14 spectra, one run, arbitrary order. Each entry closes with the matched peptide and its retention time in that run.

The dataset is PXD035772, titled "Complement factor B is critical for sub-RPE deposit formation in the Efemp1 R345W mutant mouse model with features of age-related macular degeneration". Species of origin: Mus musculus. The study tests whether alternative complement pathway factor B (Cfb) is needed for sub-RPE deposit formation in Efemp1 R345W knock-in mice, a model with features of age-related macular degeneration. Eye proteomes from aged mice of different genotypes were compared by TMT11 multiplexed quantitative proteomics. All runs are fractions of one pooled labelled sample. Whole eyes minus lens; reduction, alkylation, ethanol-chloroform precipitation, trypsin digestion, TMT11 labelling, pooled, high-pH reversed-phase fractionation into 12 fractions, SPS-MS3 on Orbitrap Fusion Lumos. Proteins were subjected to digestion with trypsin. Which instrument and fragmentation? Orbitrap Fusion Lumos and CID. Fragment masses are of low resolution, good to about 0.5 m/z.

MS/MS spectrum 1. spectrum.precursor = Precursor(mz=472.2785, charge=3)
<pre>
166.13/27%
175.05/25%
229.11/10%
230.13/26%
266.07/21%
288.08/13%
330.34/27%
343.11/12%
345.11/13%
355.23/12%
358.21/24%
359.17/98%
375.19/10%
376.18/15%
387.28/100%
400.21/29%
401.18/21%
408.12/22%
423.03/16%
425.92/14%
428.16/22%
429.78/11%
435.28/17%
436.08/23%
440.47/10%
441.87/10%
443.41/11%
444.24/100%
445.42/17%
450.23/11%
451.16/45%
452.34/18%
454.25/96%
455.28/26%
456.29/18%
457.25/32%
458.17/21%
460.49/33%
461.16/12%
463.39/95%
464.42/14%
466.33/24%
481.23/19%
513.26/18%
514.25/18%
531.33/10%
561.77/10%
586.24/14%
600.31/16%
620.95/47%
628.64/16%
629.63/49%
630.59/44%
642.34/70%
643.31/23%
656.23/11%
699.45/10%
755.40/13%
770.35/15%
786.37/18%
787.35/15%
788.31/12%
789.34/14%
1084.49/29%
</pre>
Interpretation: [+229.1629]-AVLELEAERR
Confidence: very high, 99%
Peak labels: y1 175.05 | y2²⁺ 166.13 | y4 531.33 | y4²⁺ 266.07 | y6²⁺ 387.28 | b2 400.21 | b3 513.26 | b4 642.34 | b5 755.40 | b8 1084.49 | b9²⁺ 620.95 | parent-H2O³⁺ 466.33 | b4 isotope 643.31
Elution time: 82.8 minutes

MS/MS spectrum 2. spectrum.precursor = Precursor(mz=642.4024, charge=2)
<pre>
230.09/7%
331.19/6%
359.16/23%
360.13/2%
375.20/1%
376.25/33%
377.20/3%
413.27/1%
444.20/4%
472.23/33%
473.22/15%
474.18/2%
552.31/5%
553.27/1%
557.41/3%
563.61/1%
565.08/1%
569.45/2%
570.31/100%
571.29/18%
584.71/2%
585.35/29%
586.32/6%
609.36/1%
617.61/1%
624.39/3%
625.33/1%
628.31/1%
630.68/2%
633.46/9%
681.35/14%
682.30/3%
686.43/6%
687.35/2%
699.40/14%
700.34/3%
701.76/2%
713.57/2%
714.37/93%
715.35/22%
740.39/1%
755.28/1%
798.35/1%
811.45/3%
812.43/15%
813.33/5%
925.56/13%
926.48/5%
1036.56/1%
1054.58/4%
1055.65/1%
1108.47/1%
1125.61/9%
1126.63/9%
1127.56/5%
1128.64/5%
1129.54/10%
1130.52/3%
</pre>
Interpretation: [+229.1629]-EIIEPPK[+229.1629]
Confidence: high, 95%
Other possibilities: [+229.1629]-EILEPPK[+229.1629] (very low, 5%)
Peak labels under the best match: y1 376.25 | y3 570.31 | y4 699.40 | y5 812.43 | y6 925.56 | b1 359.16 | b2 472.23 | b3 585.35 | b4 714.37 | b5 811.45 | y3-H2O 552.31 | y4-H2O 681.35 | a1 331.19 | a2 444.20 | a3 557.41 | a4 686.43 | parent-H2O²⁺ 633.46 | b1 isotope 360.13 | y1 isotope 377.20 | y3 isotope 571.29 | b3 isotope 586.32 | y4 isotope 700.34 | b4 isotope 715.35 | y5 isotope 813.33 | y6 isotope 926.48
Elution time: 101.5 minutes

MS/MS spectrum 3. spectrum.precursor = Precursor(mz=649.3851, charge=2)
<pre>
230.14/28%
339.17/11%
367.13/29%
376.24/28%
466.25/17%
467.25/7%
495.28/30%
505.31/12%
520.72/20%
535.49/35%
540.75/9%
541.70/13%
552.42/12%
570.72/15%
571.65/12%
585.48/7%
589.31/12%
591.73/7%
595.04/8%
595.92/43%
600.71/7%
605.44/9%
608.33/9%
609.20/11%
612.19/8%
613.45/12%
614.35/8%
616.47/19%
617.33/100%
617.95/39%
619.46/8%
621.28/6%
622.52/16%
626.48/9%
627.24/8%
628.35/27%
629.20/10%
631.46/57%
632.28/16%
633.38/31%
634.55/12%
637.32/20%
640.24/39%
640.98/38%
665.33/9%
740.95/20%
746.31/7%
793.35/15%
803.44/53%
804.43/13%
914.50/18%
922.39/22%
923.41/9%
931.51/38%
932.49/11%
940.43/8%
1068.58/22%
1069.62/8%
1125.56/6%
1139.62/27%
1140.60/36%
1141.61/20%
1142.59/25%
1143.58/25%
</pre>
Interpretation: [+229.1629]-HQGLQEK[+229.1629]
Confidence: very high, 99%
Peak labels: y1 376.24 | y2 505.31 | y3 633.38 | y4 746.31 | y5 803.44 | y6 931.51 | y6²⁺ 466.25 | b1 367.13 | b2 495.28 | b3 552.42 | b4 665.33 | b5 793.35 | b6 922.39 | y6-NH3 914.50 | a1 339.17 | parent-H2O²⁺ 640.24 | y3 isotope 634.55 | y5 isotope 804.43 | b6 isotope 923.41 | y6 isotope 932.49
Elution time: 17.4 minutes

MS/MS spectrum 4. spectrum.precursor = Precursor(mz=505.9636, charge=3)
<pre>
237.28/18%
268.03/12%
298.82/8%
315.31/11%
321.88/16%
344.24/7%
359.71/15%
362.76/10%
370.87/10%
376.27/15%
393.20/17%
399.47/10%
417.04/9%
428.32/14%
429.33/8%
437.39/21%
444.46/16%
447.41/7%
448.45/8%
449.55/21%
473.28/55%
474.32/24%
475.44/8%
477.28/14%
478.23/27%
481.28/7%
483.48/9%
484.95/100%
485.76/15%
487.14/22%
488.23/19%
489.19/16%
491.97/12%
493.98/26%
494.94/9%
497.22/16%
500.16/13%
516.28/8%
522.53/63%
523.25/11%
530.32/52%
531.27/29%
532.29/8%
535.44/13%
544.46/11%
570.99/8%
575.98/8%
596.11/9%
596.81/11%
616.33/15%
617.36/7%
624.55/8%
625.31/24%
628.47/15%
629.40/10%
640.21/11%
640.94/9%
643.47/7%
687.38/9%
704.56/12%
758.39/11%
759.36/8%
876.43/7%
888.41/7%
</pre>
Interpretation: [+229.1629]-DGQELTLGPK[+229.1629]
Confidence: very high, 98%
Peak labels: y1 376.27 | y2 473.28 | y4 643.47 | b6²⁺ 437.39 | b8²⁺ 522.53 | b9²⁺ 570.99 | b7-H2O²⁺ or y7-H2O²⁺ 484.95 | y7²⁺ or b7²⁺ 493.98 | y3 or b3 530.32 | parent-H2O³⁺ 500.16 | y2 isotope 474.32
Elution time: 102.6 minutes

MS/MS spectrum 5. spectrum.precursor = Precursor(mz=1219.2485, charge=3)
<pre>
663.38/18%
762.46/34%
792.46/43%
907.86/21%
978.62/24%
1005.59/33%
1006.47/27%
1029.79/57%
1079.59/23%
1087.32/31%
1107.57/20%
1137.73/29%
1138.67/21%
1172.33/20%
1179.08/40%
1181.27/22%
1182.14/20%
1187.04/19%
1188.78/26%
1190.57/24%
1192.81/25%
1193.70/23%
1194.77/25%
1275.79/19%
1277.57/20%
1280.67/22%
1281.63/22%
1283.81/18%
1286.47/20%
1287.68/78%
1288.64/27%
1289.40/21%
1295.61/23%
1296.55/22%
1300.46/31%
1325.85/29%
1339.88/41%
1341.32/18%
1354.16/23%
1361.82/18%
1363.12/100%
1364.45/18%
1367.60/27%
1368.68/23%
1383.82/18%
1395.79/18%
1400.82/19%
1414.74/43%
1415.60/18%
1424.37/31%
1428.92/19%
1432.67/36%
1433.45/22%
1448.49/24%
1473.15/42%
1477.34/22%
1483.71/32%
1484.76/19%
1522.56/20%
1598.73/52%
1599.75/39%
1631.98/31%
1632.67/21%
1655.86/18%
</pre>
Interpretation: [+229.1629]-QTSTDPFTTSSTDPFSASSNSSNTSVETWK[+229.1629]
Confidence: very high, 99%
Peak labels: y3 663.38 | y4 792.46 | y6 978.62 | y7 1079.59 | y9 1280.67 | y10 1367.60 | y13 1655.86 | y17²⁺ 1029.79 | y18²⁺ 1087.32 | y19²⁺ 1137.73 | y20²⁺ 1181.27 | y23²⁺ 1325.85 | b5 762.46 | b8 1107.57 | b10 1295.61 | b12 1483.71 | b13 1598.73 | b21²⁺ 1188.78 | b24²⁺ 1339.88 | b26²⁺ 1432.67 | b9-H2O 1190.57 | b10-H2O 1277.57 | b29-H2O²⁺ 1631.98 | y9 isotope 1281.63 | b10 isotope 1296.55 | y10 isotope 1368.68 | b12 isotope 1484.76 | b13 isotope 1599.75
Elution time: 177.9 minutes

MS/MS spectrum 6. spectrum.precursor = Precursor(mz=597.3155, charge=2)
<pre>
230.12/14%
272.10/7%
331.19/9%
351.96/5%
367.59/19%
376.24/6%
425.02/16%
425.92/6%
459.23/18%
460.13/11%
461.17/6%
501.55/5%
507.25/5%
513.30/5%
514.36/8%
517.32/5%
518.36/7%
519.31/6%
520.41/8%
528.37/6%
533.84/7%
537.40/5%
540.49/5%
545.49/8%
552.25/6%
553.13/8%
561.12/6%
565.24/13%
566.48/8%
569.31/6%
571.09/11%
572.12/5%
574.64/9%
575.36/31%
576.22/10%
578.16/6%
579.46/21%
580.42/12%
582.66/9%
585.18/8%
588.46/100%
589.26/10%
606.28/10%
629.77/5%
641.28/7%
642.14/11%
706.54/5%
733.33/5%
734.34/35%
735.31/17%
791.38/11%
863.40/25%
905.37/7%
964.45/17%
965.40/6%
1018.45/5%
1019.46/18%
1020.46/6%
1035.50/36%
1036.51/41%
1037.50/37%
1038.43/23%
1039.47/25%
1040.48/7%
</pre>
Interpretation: [+229.1629]-TQFQGNNR
Confidence: very high, 99%
Peak labels: y6 735.31 | y7 863.40 | b1 331.19 | b2 459.23 | b3 606.28 | b4 734.34 | b5 791.38 | b6 905.37 | b7 1019.46 | y2-NH3 272.10 | parent-H2O²⁺ 588.46 | b7 isotope 1020.46
Elution time: 16.7 minutes

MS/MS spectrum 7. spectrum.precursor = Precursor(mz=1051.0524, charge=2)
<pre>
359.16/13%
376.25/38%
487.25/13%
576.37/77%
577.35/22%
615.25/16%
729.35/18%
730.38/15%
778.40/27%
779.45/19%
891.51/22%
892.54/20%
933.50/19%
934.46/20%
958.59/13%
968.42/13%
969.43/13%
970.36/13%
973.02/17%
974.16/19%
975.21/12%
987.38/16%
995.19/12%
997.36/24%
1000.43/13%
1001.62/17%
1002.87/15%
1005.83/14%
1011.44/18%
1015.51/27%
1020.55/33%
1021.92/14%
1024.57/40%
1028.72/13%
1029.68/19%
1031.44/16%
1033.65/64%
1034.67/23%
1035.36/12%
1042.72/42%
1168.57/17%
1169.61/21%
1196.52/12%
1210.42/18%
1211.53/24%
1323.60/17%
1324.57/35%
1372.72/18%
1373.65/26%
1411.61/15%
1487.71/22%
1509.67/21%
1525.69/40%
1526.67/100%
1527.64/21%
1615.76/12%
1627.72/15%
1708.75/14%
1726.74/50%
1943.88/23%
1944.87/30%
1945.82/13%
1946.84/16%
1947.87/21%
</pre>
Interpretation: [+229.1629]-EQQNGFNYLSDTVK[+229.1629]
Confidence: very high, 99%
Peak labels: y1 376.25 | y3 576.37 | y5 778.40 | y6 891.51 | y8 1168.57 | y10 1372.72 | b1 359.16 | b2 487.25 | b3 615.25 | b4 729.35 | b6 933.50 | b8 1210.42 | b9 1323.60 | b11 1525.69 | b13-NH3 1708.75 | y3 isotope 577.35
Elution time: 138.5 minutes

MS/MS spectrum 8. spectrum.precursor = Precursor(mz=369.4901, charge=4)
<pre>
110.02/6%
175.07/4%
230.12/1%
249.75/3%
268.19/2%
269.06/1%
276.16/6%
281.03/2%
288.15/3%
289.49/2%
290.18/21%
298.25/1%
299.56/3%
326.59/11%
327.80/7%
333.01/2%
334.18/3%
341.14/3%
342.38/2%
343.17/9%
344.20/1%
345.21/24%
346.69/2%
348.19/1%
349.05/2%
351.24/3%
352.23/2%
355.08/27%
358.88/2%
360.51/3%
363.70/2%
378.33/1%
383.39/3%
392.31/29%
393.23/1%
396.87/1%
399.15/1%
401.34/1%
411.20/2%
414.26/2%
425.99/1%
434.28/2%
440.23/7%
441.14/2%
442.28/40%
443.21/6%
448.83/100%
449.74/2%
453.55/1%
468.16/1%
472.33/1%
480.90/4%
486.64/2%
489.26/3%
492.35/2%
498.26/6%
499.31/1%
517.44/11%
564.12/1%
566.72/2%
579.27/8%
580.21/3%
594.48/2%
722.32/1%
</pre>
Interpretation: [+229.1629]-LVHIERPILR
Confidence: very high, 99%
Peak labels: y1 175.07 | y2 288.15 | y4 498.26 | y4²⁺ 249.75 | y6²⁺ 392.31 | y7²⁺ 448.83 | y8²⁺ 517.44 | y8³⁺ 345.21 | b1 343.17 | b2 442.28 | b3 579.27 | b3²⁺ 290.18 | b4²⁺ 346.69 | b6²⁺ 489.26 | b6³⁺ 326.59 | a2 414.26 | imm. H 110.02 | b2 isotope 443.21 | y4 isotope 499.31 | b3 isotope 580.21
Elution time: 95.2 minutes

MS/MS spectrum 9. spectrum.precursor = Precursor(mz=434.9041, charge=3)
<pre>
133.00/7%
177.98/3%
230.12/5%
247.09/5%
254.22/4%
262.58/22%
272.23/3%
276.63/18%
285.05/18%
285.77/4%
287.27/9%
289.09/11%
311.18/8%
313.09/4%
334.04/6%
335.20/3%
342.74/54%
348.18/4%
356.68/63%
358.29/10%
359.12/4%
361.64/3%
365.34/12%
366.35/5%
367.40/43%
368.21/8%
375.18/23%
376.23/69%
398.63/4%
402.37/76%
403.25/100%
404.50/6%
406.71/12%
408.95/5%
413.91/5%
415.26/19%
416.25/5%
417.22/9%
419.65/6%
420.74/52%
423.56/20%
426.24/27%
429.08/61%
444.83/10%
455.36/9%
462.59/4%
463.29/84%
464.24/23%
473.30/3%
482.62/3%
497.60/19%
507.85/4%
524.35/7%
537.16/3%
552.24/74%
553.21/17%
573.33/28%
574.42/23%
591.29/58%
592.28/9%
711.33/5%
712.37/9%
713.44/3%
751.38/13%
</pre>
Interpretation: [+229.1629]-GQHC[+57.0215]QSK[+229.1629]
Confidence: very high, 99%
Peak labels: y1 376.23 | y2 463.29 | y3 591.29 | y4 751.38 | y5²⁺ 444.83 | b2 415.26 | b3 552.24 | b3²⁺ 276.63 | b4 712.37 | b4²⁺ 356.68 | b5²⁺ 420.74 | y1-H2O 358.29 | y3-H2O 573.33 | b6-H2O²⁺ 455.36 | a3 524.35 | parent-H2O³⁺ 429.08 | b2 isotope 416.25 | b3 isotope 553.21 | y3 isotope 592.28 | b4 isotope 713.44
Elution time: 8.5 minutes

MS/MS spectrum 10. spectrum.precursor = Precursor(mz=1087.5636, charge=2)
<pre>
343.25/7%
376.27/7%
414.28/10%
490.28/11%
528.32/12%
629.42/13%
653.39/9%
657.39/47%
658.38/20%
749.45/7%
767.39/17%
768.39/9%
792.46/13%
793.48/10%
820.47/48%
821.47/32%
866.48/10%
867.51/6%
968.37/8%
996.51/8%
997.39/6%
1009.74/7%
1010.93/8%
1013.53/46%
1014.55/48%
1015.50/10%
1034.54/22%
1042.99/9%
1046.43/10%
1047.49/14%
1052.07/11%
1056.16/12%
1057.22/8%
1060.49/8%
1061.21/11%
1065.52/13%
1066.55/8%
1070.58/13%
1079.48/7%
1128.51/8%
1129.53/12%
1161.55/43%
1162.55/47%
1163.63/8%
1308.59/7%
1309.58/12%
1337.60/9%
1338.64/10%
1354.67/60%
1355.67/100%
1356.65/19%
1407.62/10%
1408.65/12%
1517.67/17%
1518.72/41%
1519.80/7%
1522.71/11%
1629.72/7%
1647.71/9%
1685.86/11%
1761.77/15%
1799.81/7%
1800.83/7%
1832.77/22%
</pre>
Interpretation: [+229.1629]-IANEYPEDFVNYNK[+229.1629]
Confidence: very high, 99%
Peak labels: y1 376.27 | y2 490.28 | y3 653.39 | y4 767.39 | y5 866.48 | y6 1013.53 | y7 1128.51 | y9 1354.67 | y10 1517.67 | b1 343.25 | b2 414.28 | b3 528.32 | b4 657.39 | b5 820.47 | b7 1046.43 | b8 1161.55 | b9 1308.59 | b10 1407.62 | y4-H2O 749.45 | y6-NH3 996.51 | y9-NH3 1337.60 | y11-NH3 1629.72 | a5 792.46 | y8²⁺ or a4 629.42 | b4 isotope 658.38 | y4 isotope 768.39 | b5 isotope 821.47 | y5 isotope 867.51 | y6-NH3 isotope 997.39
Elution time: 155.5 minutes

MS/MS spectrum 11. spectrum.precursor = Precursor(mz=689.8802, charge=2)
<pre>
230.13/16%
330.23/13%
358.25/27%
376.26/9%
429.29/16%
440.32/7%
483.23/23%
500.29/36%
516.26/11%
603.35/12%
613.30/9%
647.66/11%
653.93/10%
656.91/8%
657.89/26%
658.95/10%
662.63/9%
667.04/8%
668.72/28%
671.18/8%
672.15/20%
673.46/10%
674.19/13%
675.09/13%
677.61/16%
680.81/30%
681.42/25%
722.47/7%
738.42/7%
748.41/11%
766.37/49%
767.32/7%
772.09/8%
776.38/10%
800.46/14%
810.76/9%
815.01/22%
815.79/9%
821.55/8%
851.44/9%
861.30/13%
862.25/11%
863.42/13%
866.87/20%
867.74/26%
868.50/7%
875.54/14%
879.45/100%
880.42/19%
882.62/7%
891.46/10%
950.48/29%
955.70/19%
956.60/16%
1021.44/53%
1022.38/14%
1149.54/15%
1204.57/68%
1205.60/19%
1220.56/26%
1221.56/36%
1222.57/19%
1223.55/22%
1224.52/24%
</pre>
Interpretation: [+229.1629]-QASSYIPLDR
Confidence: very high, 99%
Peak labels: y4 500.29 | y5 613.30 | y6 776.38 | y7 863.42 | y8 950.48 | y9 1021.44 | b1 358.25 | b2 429.29 | b3 516.26 | b4 603.35 | b5 766.37 | b6 879.45 | b9 1204.57 | y4-NH3 483.23 | b5-H2O 748.41 | a1 330.23 | a5 738.42 | a6 851.44 | parent-H2O²⁺ 680.81 | b5 isotope 767.32 | b6 isotope 880.42 | y9 isotope 1022.38 | b9 isotope 1205.60
Elution time: 95.8 minutes

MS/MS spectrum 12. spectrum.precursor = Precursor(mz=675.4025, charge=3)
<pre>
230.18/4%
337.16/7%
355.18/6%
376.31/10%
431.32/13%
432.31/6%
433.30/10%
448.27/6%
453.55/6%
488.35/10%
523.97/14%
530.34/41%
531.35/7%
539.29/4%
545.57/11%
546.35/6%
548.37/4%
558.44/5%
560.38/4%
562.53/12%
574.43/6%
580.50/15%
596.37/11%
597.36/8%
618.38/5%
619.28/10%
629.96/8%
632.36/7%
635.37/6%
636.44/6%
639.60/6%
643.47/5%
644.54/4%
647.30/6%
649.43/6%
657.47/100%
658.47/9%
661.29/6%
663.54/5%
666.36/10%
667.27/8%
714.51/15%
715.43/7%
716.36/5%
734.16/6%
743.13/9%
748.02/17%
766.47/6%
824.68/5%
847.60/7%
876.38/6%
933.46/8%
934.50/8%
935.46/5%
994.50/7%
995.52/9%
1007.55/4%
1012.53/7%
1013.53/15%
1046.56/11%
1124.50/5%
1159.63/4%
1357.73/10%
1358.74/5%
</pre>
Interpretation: [+229.1629]-TPYLGDVAIVVHPGK[+229.1629]
Confidence: very high, 99%
Peak labels: y1 376.31 | y2 433.30 | y3 530.34 | y5 766.47 | y10²⁺ 632.36 | b6 876.38 | b7²⁺ 488.35 | b8 1046.56 | b8²⁺ 523.97 | b9 1159.63 | b9²⁺ 580.50 | b10²⁺ 629.96 | b11 1357.73 | b12²⁺ 748.02 | y4-H2O 649.43 | y3 isotope 531.35 | b11 isotope 1358.74
Elution time: 165.5 minutes

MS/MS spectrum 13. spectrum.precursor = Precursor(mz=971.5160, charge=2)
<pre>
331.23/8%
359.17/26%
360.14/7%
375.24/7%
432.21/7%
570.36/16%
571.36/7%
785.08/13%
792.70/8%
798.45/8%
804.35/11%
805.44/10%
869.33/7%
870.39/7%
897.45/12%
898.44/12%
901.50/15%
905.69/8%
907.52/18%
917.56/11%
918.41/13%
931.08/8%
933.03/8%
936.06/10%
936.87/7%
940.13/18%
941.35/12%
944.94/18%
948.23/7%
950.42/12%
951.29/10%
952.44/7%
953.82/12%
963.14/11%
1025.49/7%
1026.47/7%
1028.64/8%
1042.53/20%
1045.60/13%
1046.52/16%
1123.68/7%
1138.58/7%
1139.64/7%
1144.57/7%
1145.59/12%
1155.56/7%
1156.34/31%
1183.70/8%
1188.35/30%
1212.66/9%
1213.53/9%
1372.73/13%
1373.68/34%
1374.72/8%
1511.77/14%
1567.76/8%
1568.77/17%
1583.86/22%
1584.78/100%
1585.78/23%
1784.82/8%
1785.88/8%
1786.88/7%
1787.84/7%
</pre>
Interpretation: [+229.1629]-EPNPMVQLSVQDVTR
Confidence: very high, 99%
Peak labels: y3 375.24 | y7 804.35 | y8 917.56 | y9 1045.60 | y10 1144.57 | y12 1372.73 | y14 1583.86 | y14²⁺ 792.70 | b1 359.17 | b3 570.36 | b5 798.45 | b6 897.45 | b7 1025.49 | b8 1138.58 | b12 1567.76 | y9-NH3 1028.64 | a1 331.23 | b1 isotope 360.14 | b3 isotope 571.36 | b8 isotope 1139.64
Elution time: 149.8 minutes

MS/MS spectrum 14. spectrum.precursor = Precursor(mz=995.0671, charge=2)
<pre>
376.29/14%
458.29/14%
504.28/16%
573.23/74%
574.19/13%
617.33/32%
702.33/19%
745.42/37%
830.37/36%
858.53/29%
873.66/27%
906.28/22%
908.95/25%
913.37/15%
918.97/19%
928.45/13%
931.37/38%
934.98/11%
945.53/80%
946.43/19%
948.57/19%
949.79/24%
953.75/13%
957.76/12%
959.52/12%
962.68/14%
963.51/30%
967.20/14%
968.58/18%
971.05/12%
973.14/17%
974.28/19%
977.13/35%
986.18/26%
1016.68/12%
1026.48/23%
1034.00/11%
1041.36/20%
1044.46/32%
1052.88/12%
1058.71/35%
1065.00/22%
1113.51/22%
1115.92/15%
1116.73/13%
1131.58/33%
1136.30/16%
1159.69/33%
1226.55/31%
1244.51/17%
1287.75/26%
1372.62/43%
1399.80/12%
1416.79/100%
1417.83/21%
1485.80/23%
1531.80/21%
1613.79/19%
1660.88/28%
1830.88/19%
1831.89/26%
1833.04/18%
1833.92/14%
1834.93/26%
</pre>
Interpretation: [+229.1629]-VEDEQTLSLQLQK[+229.1629]
Confidence: very high, 99%
Peak labels: y1 376.29 | y2 504.28 | y3 617.33 | y4 745.42 | y5 858.53 | y6 945.53 | y7 1058.71 | y8 1159.69 | y9 1287.75 | y10 1416.79 | y11 1531.80 | y12 1660.88 | b2 458.29 | b3 573.23 | b4 702.33 | b5 830.37 | b6 931.37 | b7 1044.46 | b8 1131.58 | b9 1244.51 | b10 1372.62 | b11 1485.80 | b12 1613.79 | y10-NH3 1399.80 | b6-H2O 913.37 | b7-H2O 1026.48 | b8-H2O 1113.51 | b9-H2O 1226.55 | parent-H2O²⁺ 986.18 | b3 isotope 574.19 | y6 isotope 946.43 | y10 isotope 1417.83
Elution time: 148.3 minutes